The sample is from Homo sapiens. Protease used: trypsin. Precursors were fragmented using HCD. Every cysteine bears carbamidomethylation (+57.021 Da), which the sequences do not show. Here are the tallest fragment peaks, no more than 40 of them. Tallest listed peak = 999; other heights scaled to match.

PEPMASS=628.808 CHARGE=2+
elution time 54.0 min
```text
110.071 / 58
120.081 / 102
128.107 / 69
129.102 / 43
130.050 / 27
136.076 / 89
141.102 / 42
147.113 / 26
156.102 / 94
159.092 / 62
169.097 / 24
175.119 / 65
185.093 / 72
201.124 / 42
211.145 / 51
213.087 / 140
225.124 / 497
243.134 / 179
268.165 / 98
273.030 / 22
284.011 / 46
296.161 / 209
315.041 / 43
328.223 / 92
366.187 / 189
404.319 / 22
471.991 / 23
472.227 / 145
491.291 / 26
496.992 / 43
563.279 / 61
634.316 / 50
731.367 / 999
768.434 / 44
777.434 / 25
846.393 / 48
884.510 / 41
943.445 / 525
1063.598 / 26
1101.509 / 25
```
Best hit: [+42.0106]-LSAPDPAWMAR
Est. probability: 0.99
Modifications: acetylation on the N-terminus
Formula: C56H85N15O16S
Calculated monoisotopic mass: 1255.6019 Da
Bonds covered: 8 of 10
Precursor neutral mass: 1255.601 Da
Order taken from the database: W8-A10
Identified fragments:
128.11	a1
141.10	AP-CO internal
156.10	b1
159.09	imm W
169.10	AP internal
175.12	y1
185.09	PD-CO internal
213.09	PD internal
225.12	b2-H2O
243.13	b2
296.16	b3-H2O
366.19	y6++
472.23	y8++
563.28	y4
634.32	y5
731.37	y6
846.39	y7
943.45	y8
1101.51	y10